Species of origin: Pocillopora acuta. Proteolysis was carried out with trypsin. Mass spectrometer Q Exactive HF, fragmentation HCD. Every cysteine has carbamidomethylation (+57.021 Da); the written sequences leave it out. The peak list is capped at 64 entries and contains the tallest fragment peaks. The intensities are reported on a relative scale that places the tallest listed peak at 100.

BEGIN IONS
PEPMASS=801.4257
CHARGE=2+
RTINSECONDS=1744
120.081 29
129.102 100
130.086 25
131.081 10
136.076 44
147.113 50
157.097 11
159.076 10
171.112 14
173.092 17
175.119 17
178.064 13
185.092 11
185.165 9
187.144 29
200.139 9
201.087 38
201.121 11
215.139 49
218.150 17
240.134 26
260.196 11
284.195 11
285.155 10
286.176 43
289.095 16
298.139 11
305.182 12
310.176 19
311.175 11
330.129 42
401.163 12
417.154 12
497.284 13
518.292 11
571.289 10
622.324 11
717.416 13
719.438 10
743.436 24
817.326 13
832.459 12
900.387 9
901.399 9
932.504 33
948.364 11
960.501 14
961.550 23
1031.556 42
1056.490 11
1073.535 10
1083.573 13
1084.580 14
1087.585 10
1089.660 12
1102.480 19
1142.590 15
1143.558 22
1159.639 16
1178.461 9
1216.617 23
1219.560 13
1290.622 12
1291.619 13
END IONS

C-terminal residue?
The residue is lysine (K).

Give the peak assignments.
129.102 (y1-H2O); 130.086 (y1-NH3); 147.113 (y1); 173.092 (a2); 201.087 (b2); 260.196 (y2); 286.176 (internal ATI); 330.129 (b3); 717.416 (y7); 932.504 (y9); 1159.639 (y11)

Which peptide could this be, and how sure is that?
1) AEEIQVTNDGATILK (firm, 99%)

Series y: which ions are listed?
y1, y2, y7, y9 and y11.

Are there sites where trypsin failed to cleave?
There are none.